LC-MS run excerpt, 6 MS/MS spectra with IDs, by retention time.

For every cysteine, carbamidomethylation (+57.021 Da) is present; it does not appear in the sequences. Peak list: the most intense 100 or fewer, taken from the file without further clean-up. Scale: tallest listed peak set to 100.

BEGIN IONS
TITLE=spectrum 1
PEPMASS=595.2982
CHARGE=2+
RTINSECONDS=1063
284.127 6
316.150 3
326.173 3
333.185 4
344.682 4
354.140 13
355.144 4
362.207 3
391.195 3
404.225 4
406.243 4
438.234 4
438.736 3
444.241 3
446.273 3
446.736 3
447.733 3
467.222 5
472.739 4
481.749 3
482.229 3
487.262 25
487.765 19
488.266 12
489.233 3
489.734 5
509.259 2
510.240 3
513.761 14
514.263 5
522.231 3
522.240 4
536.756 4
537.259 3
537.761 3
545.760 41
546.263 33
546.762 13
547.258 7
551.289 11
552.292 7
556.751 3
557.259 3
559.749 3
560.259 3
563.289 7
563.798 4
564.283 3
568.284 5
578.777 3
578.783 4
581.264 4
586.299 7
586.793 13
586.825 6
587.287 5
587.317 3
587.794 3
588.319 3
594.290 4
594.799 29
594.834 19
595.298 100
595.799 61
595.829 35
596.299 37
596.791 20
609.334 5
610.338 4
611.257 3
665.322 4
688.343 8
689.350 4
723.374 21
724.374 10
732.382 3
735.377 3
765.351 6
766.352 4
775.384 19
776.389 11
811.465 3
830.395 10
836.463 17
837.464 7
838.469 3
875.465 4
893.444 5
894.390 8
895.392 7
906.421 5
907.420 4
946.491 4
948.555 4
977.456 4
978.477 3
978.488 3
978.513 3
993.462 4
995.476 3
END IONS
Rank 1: SEHLNYLGTR
Confidence in the match: 99%
Other candidates: none found
Chemical formula: C51H80N16O17
Matched intensity: 42%
Labelled peaks: 333.185 -> y3, 354.140 -> b3, 355.144 -> b3 13C, 391.195 -> internal LNY, 446.273 -> y4, 467.222 -> b4, 487.262 -> y8 2+, 487.765 -> y8 2+ 13C, 488.266 -> y8 2+ 13C2, 581.264 -> b5, 586.299 -> prec-H2O 2+, 586.793 -> prec-NH3 2+, 595.298 -> prec 2+, 595.799 -> prec 2+ 13C, 596.299 -> prec 2+ 13C2, 609.334 -> y5, 610.338 -> y5 13C, 723.374 -> y6, 724.374 -> y6 13C, 836.463 -> y7, 837.464 -> y7 13C, 838.469 -> y7 13C2
Likely co-fragmented peptide: DLSPLAGM[Oxidation]DKK [z=2] - 316.150 -> b3, 594.290 -> y5, 665.322 -> y6, 875.465 -> y8

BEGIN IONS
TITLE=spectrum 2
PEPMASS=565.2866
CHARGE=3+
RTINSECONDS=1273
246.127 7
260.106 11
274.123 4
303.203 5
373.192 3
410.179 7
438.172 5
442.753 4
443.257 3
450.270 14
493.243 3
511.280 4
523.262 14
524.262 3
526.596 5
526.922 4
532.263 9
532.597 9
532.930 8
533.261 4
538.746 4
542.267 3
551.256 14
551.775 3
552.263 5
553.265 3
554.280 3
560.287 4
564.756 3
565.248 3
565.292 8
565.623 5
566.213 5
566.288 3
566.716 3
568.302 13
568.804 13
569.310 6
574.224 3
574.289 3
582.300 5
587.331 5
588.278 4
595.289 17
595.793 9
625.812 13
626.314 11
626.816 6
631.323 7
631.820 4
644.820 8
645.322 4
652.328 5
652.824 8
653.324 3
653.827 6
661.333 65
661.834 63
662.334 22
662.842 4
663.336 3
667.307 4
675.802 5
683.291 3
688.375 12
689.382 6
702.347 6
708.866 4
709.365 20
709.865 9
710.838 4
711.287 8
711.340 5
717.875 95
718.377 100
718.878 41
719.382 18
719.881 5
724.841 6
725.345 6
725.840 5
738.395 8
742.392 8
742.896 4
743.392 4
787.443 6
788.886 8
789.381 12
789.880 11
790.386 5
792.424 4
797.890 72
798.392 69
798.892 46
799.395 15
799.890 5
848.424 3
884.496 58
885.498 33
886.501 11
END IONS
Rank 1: VCLADNHPVTHFGVK
Confidence in the match: 99%
Other candidates: none found
Chemical formula: C75H116N22O21S
Matched intensity: 79%
Labelled peaks: 246.127 -> internal CL-CO, 260.106 -> b2, 274.123 -> internal CL, 303.203 -> y3, 373.192 -> b3, 438.172 -> internal ADNH, 442.753 -> y8 2+, 443.257 -> y8 2+ 13C, 450.270 -> y4, 511.280 -> y9 2+, 532.263 -> y14 3+, 532.597 -> y14 3+ 13C, 532.930 -> y14 3+ 13C2, 533.261 -> y14 3+ 13C3, 568.302 -> y10 2+, 568.804 -> y10 2+ 13C, 569.310 -> y10 2+ 13C2, 582.300 -> internal PVTHF, 587.331 -> y5, 625.812 -> y11 2+, 626.314 -> y11 2+ 13C, 626.816 -> y11 2+ 13C2, 652.328 -> y12-H2O 2+, 652.824 -> y12-NH3 2+, 653.324 -> y12-NH3 2+ 13C, 661.333 -> y12 2+, 661.834 -> y12 2+ 13C, 662.334 -> y12 2+ 13C2, 662.842 -> y12 2+ 13C3, 688.375 -> y6, 689.382 -> y6 13C, 708.866 -> y13-H2O 2+, 709.365 -> y13-NH3 2+, 709.865 -> y13-NH3 2+ 13C, 717.875 -> y13 2+, 718.377 -> y13 2+ 13C, 718.878 -> y13 2+ 13C2, 719.382 -> y13 2+ 13C3, 724.841 -> b13 2+, 725.345 -> b13 2+ 13C, 787.443 -> y7, 788.886 -> y14-H2O 2+, 789.381 -> y14-NH3 2+, 789.880 -> y14-NH3 2+ 13C, 790.386 -> y14-NH3 2+ 13C2, 797.890 -> y14 2+, 798.392 -> y14 2+ 13C, 798.892 -> y14 2+ 13C2, 799.395 -> y14 2+ 13C3, 884.496 -> y8, 885.498 -> y8 13C, 886.501 -> y8 13C2

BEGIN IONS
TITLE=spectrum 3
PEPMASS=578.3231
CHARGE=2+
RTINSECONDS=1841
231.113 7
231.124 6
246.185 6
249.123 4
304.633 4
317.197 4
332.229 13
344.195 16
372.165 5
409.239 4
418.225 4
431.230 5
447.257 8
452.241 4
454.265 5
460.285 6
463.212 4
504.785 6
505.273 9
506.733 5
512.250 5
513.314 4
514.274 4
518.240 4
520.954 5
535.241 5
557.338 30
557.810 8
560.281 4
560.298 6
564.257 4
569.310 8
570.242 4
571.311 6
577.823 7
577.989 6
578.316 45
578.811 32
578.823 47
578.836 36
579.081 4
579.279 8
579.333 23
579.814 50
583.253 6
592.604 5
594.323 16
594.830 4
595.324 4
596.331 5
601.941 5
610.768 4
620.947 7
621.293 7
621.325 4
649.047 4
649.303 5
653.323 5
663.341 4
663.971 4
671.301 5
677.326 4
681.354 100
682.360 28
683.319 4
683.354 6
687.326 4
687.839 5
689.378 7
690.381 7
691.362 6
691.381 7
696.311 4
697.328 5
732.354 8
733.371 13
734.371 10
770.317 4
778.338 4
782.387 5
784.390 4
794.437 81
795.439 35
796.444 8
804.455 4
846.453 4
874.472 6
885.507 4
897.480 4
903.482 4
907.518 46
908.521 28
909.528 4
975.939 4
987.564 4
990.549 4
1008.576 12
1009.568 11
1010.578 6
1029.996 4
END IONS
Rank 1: FTIISFDGKK
Confidence in the match: 99%
Other candidates: none found
Chemical formula: C55H86N12O15
Matched intensity: 41%
Labelled peaks: 231.113 -> b2-H2O, 249.123 -> b2, 332.229 -> y3, 344.195 -> b3-H2O, 447.257 -> y4, 454.265 -> y8 2+, 504.785 -> y9 2+, 505.273 -> b9 2+, 569.310 -> prec-H2O 2+, 594.323 -> y5, 595.324 -> y5 13C, 663.341 -> y6-H2O, 681.354 -> y6, 682.360 -> y6 13C, 794.437 -> y7, 795.439 -> y7 13C, 796.444 -> y7 13C2, 907.518 -> y8, 908.521 -> y8 13C, 909.528 -> y8 13C2, 990.549 -> y9-H2O, 1008.576 -> y9

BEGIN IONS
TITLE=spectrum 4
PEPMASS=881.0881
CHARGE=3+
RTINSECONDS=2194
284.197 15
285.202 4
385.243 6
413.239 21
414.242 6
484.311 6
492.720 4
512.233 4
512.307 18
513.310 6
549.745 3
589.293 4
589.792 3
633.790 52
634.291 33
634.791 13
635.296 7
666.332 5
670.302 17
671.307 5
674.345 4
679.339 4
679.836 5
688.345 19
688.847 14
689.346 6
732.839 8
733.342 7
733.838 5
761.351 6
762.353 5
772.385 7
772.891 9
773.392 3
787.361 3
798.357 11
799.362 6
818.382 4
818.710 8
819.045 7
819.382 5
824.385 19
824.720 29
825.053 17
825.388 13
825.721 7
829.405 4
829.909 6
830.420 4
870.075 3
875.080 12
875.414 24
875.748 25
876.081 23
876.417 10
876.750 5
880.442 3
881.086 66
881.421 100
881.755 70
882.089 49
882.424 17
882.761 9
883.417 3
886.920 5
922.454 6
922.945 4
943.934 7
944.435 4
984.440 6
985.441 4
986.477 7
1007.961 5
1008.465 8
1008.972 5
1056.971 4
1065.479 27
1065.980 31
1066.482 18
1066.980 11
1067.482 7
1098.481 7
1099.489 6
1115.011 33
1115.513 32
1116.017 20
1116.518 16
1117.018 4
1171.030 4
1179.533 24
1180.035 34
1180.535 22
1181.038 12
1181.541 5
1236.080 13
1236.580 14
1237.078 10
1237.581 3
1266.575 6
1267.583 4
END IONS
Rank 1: GLLEVDQDHLGPTPANWQSADYSK
Confidence in the match: 99%
Other candidates: none found
Chemical formula: C116H173N31O40
Matched intensity: 91%
Labelled peaks: 284.197 -> b3, 285.202 -> b3 13C, 385.243 -> a4, 413.239 -> b4, 414.242 -> b4 13C, 484.311 -> a5, 492.720 -> y8 2+, 512.233 -> y4, 512.307 -> b5, 513.310 -> b5 13C, 549.745 -> y9 2+, 589.293 -> b11 2+, 589.792 -> b11 2+ 13C, 633.790 -> y11 2+, 634.291 -> y11 2+ 13C, 634.791 -> y11 2+ 13C2, 635.296 -> y11 2+ 13C3, 670.302 -> y6, 671.307 -> y6 13C, 679.339 -> b13-H2O 2+, 679.836 -> b13-NH3 2+, 688.345 -> b13 2+, 688.847 -> b13 2+ 13C, 689.346 -> b13 2+ 13C2, 732.839 -> y13 2+, 733.342 -> y13 2+ 13C, 733.838 -> y13 2+ 13C2, 761.351 -> y14 2+, 772.385 -> b15 2+, 772.891 -> b15 2+ 13C, 773.392 -> b15 2+ 13C2, 798.357 -> y7, 799.362 -> y7 13C, 824.385 -> y22 3+, 824.720 -> y22 3+ 13C, 825.053 -> y22 3+ 13C2, 825.388 -> y22 3+ 13C3, 829.405 -> b16 2+, 829.909 -> b16 2+ 13C, 875.080 -> prec-H2O 3+, 875.414 -> prec-NH3 3+, 875.748 -> prec-NH3 3+ 13C, 876.081 -> prec-NH3 3+ 13C2, 876.417 -> prec-NH3 3+ 13C3, 881.086 -> prec 3+, 881.421 -> prec 3+ 13C, 881.755 -> prec 3+ 13C2, 882.089 -> prec 3+ 13C3, 922.454 -> b17 2+, 943.934 -> y17 2+, 944.435 -> y17 2+ 13C, 984.440 -> y8, 985.441 -> y8 13C, 986.477 -> b18 2+, 1007.961 -> y18 2+, 1008.465 -> y18 2+ 13C, 1008.972 -> y18 2+ 13C2, 1056.971 -> y19-NH3 2+, 1065.479 -> y19 2+, 1065.980 -> y19 2+ 13C, 1066.482 -> y19 2+ 13C2, 1066.980 -> y19 2+ 13C3, 1098.481 -> y9, 1099.489 -> y9 13C, 1115.011 -> y20 2+, 1115.513 -> y20 2+ 13C, 1116.017 -> y20 2+ 13C2, 1116.518 -> y20 2+ 13C3, 1179.533 -> y21 2+, 1180.035 -> y21 2+ 13C, 1180.535 -> y21 2+ 13C2, 1181.038 -> y21 2+ 13C3, 1236.080 -> y22 2+, 1236.580 -> y22 2+ 13C, 1237.078 -> y22 2+ 13C2, 1237.581 -> y22 2+ 13C3, 1266.575 -> y11, 1267.583 -> y11 13C

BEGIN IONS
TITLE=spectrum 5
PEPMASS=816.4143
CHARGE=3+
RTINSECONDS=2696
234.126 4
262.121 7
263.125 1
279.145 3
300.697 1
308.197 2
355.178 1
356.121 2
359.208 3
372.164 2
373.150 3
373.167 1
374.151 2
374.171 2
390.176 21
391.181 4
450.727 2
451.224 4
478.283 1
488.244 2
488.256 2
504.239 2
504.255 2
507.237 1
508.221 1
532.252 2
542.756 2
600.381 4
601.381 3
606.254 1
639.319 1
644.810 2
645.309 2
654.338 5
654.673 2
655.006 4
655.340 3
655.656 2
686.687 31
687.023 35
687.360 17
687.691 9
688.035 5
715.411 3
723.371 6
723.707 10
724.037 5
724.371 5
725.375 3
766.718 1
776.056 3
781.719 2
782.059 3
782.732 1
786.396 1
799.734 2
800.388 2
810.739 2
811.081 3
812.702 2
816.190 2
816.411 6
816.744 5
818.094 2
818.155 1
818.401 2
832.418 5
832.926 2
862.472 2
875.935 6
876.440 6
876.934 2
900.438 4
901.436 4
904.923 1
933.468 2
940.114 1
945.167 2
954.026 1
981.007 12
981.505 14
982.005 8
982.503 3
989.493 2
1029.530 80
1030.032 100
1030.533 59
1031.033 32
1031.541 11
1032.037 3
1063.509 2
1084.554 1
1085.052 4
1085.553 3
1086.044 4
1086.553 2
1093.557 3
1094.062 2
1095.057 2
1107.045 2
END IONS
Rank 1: NFQPPISGEEIMEIFDLKPSR
Confidence in the match: 99%
Other candidates: none found
Chemical formula: C110H171N27O34S
Matched intensity: 76%
Labelled peaks: 234.126 -> a2, 262.121 -> b2, 263.125 -> b2 13C, 300.697 -> y5 2+, 308.197 -> internal PPI, 359.208 -> y3, 372.164 -> b3-H2O, 373.150 -> b3-NH3, 374.171 -> internal EIM, 390.176 -> b3, 391.181 -> b3 13C, 600.381 -> y5, 601.381 -> y5 13C, 686.687 -> y18 3+, 687.023 -> y18 3+ 13C, 687.360 -> y18 3+ 13C2, 687.691 -> y18 3+ 13C3, 715.411 -> y6, 810.739 -> prec-NH3 3+, 816.411 -> prec 3+, 816.744 -> prec 3+ 13C, 832.418 -> y14 2+, 832.926 -> y14 2+ 13C, 862.472 -> y7, 875.935 -> y15 2+, 876.440 -> y15 2+ 13C, 876.934 -> y15 2+ 13C2, 981.007 -> y17 2+, 981.505 -> y17 2+ 13C, 982.005 -> y17 2+ 13C2, 982.503 -> y17 2+ 13C3, 1029.530 -> y18 2+, 1030.032 -> y18 2+ 13C, 1030.533 -> y18 2+ 13C2, 1031.033 -> y18 2+ 13C3, 1084.554 -> b19-H2O 2+, 1085.052 -> b19-NH3 2+, 1085.553 -> b19-NH3 2+ 13C, 1093.557 -> b19 2+, 1094.062 -> b19 2+ 13C

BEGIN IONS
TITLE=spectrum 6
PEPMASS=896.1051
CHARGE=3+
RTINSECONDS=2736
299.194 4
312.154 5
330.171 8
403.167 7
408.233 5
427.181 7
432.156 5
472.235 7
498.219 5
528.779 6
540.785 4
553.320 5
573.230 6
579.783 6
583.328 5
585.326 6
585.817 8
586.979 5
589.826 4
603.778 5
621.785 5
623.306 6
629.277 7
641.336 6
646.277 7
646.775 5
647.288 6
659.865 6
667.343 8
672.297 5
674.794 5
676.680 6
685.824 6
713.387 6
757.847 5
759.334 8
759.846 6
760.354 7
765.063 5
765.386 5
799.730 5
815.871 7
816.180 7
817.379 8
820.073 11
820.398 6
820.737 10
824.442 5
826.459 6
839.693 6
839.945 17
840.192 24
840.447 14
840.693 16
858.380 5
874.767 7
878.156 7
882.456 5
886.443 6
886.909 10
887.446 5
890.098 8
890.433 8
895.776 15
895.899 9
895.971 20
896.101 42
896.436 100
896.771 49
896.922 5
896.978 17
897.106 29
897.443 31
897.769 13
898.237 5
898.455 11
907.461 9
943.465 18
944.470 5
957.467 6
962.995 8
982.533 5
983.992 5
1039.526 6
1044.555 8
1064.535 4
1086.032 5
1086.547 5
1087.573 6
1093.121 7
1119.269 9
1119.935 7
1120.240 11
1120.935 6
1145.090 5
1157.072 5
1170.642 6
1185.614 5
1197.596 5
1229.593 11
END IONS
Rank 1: DITWDMIHYDVQLIGGM[Oxidation]VLHEGK
Confidence in the match: 90%
Other candidates: none found
Chemical formula: C120H184N30O36S2
Matched intensity: 39%
Labelled peaks: 312.154 -> b3-H2O, 330.171 -> b3, 472.235 -> y9 2+, 528.779 -> y10 2+, 553.320 -> y11-CH4SO 2+, 583.328 -> y5, 585.326 -> y11 2+, 759.334 -> b12 2+, 815.871 -> b13 2+, 874.767 -> prec-CH4SO 3+, 886.443 -> y8, 887.446 -> y8 13C, 890.098 -> prec-H2O 3+, 890.433 -> prec-H2O 3+ 13C, 896.101 -> prec 3+, 896.436 -> prec 3+ 13C, 896.771 -> prec 3+ 13C2, 897.106 -> prec 3+ 13C3, 943.465 -> y9, 944.470 -> y9 13C, 962.995 -> y17 2+, 1039.526 -> y10-NH3, 1086.032 -> y19 2+, 1197.596 -> y21-CH4SO 2+, 1229.593 -> y21 2+

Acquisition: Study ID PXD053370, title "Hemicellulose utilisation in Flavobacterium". The sample analysed here came from Flavobacterium sp. F52. Experimental condition: strain: DSM2064 (UW101); material: whole cells; medium: minimal A medium with glucose. Protease used: trypsin. Recorded on Orbitrap Fusion.